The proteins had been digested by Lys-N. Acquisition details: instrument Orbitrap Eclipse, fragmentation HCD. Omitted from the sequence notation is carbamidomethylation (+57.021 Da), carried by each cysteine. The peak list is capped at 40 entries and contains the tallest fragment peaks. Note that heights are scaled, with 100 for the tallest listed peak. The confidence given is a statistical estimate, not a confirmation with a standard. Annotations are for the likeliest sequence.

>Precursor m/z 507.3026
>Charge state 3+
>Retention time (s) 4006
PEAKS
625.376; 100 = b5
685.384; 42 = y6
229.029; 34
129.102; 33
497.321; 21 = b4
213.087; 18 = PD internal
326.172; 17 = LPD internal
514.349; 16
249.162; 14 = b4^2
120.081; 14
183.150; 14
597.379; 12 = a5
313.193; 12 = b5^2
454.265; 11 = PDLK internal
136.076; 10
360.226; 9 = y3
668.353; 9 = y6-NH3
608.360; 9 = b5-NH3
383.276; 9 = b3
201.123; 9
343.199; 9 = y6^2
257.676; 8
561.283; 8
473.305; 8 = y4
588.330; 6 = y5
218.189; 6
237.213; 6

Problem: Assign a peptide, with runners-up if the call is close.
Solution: RLINQPLPDLKNV (99%)

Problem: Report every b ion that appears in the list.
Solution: b3, b4 and b5.

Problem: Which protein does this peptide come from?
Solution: Microtubule-associated protein 2 (MAP2, P11137), residues 1661 to 1673.

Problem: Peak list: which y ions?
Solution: y3, y4, y5 and y6.

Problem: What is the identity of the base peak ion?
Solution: For m/z 625.376, the assignment is b5: the first 5 residues (RLINQ), charge 1+.